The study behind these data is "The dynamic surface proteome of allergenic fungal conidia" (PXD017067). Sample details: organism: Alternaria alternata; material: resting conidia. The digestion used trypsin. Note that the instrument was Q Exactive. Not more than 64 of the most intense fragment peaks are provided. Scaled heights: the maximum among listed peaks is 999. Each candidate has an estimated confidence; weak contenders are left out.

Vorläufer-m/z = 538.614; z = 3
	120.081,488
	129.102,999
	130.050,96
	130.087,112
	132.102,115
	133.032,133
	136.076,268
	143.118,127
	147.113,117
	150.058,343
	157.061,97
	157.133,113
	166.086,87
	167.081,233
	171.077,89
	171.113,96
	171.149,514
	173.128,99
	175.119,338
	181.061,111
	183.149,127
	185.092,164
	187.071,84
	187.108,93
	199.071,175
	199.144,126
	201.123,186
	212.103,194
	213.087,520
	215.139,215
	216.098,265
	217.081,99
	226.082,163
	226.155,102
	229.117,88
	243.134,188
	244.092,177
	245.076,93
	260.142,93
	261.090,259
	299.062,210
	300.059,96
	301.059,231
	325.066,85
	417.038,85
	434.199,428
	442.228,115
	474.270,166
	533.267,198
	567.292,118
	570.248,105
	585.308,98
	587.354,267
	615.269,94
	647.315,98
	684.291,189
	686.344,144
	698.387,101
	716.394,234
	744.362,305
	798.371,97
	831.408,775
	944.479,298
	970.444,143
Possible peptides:
#1 VVPDMKLSPNVGSDR: 0.99
Modified residues: none
Formula: C68H116N20O23S
Share of listed intensity explained: 20%
Precursor neutral mass: 1612.820 Da
Order not fixed by the main ion series: P3-K6, L7-S8, G12-D14
Matched peaks:
- 171.149: a2
- 175.119: y1
- 199.144: b2
- 434.199: y4
- 533.267: y5
- 570.248: internal PNVGSD
- 585.308: internal PDMKL
- 647.315: y6
- 744.362: y7
- 944.479: y9